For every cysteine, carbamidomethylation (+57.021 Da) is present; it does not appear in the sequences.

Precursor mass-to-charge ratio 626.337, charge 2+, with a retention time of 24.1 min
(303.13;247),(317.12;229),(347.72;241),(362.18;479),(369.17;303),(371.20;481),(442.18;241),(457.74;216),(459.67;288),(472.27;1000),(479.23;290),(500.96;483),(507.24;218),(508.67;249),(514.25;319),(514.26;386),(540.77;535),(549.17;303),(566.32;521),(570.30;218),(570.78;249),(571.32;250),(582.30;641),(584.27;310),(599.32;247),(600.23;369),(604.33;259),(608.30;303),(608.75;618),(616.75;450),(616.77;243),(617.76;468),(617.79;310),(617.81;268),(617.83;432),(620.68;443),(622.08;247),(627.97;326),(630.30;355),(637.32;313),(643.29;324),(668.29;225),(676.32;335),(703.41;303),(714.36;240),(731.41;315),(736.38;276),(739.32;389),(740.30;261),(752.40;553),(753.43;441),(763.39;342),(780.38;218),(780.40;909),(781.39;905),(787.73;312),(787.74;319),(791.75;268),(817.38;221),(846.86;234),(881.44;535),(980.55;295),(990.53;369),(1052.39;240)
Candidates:
* RDVPNPTPIDK [98%]
Monoisotopic mass: 1250.6619 Da | Measured neutral mass: 1250.659 Da | Residues the ladder does not order: R1-D2, P4-N5, P6-T7, P8-I9, D10-K11
Peak assignments: 371.20 (b3+) | 472.27 (y4+) | 582.30 (b5+) | 617.83 (parent-NH3++) | 752.40 (a7+) | 763.39 (b7-NH3+) | 780.40 (b7+) | 980.55 (y9+) | 990.53 (b9+)

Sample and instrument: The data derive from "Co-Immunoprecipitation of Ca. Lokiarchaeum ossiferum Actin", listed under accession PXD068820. Source organism: Candidatus Lokiarchaeum ossiferum. Sample conditions: material: formaldehyde-crosslinked cell lysate; treatment: anti-Lokiactin antibody pull-down; extract: immunoprecipitation, on-bead digest. Proteins were proteolysed with trypsin. Note that the instrument was timsTOF HT.